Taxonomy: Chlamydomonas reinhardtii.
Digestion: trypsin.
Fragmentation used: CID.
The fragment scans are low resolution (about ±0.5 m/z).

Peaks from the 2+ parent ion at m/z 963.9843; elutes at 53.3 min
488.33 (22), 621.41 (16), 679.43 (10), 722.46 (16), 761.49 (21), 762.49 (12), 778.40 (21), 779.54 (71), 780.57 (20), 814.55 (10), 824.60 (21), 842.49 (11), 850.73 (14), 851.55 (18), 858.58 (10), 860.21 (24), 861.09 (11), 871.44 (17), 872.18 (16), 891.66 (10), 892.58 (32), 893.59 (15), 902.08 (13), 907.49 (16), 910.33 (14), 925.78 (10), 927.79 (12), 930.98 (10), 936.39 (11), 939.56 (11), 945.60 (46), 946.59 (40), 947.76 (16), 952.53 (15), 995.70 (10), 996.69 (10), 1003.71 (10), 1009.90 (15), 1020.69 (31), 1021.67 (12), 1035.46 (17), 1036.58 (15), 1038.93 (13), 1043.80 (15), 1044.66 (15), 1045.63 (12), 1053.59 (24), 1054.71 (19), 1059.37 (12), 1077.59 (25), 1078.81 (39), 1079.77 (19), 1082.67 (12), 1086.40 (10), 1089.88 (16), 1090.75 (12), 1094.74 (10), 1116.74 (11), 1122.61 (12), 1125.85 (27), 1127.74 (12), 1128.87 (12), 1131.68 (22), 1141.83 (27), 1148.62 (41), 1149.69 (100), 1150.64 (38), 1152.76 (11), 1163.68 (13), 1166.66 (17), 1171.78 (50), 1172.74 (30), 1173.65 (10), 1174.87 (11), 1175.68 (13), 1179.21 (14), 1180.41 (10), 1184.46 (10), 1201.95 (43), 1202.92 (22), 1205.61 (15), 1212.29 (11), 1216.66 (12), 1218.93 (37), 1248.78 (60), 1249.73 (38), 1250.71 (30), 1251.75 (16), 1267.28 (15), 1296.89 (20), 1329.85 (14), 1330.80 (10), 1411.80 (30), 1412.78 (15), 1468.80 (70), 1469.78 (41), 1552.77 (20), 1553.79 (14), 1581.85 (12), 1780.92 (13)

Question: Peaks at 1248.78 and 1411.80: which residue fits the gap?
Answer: gap=163.02; residue=tyrosine (Y); residue mass=163.06

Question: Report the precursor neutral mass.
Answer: (m/z − 1.00728) × 2 = 1925.954 Da.

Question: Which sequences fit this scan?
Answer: GQC[+57.0215]IGYVEQLGTFVEVK - 0.99

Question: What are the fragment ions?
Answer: 488.33 -> a5, 621.41 -> y5, 679.43 -> b6, 722.46 -> y6, 761.49 -> y7-H2O or b7-NH3, 778.40 -> b7, 779.54 -> y7, 780.57 -> y7 isotope, 892.58 -> y8, 893.59 -> y8 isotope, 907.49 -> b8, 1020.69 -> y9, 1021.67 -> y9 isotope, 1035.46 -> b9, 1148.62 -> b10, 1149.69 -> y10, 1150.64 -> y10 isotope, 1205.61 -> b11, 1248.78 -> y11, 1249.73 -> y11 isotope, 1411.80 -> y12, 1412.78 -> y12 isotope, 1468.80 -> y13, 1469.78 -> y13 isotope, 1552.77 -> b14, 1553.79 -> b14 isotope, 1581.85 -> y14, 1780.92 -> b16

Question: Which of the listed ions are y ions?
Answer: y5, y6, y7, y8, y9, y10, y11, y12, y13 and y14.

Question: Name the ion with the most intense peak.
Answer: The peak at m/z 1149.69 is y10: the last 10 residues (EQLGTFVEVK), charge 1+.

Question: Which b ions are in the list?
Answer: b6, b7, b8, b9, b10, b11, b14 and b16.